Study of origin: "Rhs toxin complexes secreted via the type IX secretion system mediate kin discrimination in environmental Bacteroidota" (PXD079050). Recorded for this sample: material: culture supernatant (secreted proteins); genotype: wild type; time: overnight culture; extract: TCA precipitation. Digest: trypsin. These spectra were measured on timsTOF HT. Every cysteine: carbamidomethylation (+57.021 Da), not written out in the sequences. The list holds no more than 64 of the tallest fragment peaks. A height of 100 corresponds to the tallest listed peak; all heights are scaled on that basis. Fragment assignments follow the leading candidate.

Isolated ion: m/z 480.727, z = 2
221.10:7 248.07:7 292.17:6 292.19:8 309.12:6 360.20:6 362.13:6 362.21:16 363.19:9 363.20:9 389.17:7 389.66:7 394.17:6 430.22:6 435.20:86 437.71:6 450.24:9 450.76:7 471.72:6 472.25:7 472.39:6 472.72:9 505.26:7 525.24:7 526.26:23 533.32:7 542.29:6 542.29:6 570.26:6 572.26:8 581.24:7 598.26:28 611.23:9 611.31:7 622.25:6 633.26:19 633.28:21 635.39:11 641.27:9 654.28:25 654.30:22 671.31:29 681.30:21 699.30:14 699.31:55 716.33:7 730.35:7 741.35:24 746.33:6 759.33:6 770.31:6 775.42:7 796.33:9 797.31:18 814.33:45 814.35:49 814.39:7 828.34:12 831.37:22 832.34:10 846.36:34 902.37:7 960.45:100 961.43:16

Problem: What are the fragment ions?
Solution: 363.19 = y3 +TDK | 526.26 = y4 +Y | 641.27 = y5 +D | 435.20 = b3 +RYD | 598.26 = b4 +Y | 699.31 = b5 +T | 814.35 = b6 +D | 581.24 = b4-NH3 | 681.30 = b5-H2O | 796.33 = b6-H2O | 797.31 = b6-NH3 | 292.17 = a2 | 671.31 = a5 | 471.72 = parent-H2O(2+) | 960.45 = parent

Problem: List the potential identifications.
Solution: RYDYTDK - 95%

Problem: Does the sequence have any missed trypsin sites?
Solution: 1 missed: after R1.

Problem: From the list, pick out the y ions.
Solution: y3, y4 and y5.

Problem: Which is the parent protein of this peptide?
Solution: OmpH family outer membrane protein (D1631_04800, A0A3M7TJK4), residues 157 to 163.